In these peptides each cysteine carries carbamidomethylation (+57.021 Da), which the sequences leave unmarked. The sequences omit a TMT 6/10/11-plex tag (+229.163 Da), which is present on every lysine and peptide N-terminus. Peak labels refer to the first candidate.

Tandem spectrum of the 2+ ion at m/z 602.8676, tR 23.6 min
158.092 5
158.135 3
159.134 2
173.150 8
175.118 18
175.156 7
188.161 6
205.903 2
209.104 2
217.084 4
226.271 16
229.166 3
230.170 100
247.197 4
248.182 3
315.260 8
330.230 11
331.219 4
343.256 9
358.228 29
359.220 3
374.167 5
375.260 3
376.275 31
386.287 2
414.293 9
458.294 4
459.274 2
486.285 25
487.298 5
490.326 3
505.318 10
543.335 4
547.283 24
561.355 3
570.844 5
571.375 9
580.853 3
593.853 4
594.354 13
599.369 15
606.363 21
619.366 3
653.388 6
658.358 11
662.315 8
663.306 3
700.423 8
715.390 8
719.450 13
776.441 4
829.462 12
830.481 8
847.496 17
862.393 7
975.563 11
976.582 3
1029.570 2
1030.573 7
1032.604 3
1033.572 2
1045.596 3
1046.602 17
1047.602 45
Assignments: 230.170 [tag ion], 330.230 [a2], 358.228 [b2], 376.275 [y1], 458.294 [a3], 486.285 [b3], 571.375 [a4], 594.354 [precursor-NH3^2], 599.369 [b4], 606.363 [y3], 719.450 [y4], 829.462 [b6], 830.481 [y5-NH3], 847.496 [y5]
Proposed peptides:
1. GAQIETK	low
2. GAQITEK	very low
The peaks leave doubt about the order of one residue pair.

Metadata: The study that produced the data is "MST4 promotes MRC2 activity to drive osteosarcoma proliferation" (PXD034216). Origin (species): Homo sapiens. Experimental condition: strain: SaOS-2; material: osteosarcoma cells; tmt mix: MST4 overexpression and empty vector control, three replicates each. Proteins were proteolysed with trypsin. The fragmentation method was HCD, and the measurements were made on Orbitrap Fusion.